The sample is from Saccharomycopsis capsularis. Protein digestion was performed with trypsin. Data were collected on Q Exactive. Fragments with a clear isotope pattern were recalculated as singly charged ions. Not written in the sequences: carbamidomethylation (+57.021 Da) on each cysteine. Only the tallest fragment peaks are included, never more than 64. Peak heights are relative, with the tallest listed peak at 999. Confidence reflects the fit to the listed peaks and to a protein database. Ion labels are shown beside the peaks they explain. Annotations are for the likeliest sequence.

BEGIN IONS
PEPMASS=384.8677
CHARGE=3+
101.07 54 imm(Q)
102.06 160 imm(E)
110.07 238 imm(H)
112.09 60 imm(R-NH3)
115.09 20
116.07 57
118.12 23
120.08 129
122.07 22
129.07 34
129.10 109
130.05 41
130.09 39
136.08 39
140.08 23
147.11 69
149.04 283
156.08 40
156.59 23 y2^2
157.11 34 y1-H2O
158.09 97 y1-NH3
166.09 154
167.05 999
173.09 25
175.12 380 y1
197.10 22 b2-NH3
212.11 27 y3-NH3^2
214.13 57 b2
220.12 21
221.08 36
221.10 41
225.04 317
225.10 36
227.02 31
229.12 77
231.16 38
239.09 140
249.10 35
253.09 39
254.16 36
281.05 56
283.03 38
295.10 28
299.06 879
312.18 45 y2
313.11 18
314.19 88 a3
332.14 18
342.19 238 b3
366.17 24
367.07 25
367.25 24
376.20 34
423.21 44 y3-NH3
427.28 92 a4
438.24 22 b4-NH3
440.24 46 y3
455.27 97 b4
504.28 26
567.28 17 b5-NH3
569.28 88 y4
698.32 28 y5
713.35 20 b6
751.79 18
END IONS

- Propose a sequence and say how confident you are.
  RGQLEEQHR
P(correct): 99%

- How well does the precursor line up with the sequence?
  The calculated value is m/z 384.8671, and the resulting error is +1.5 ppm.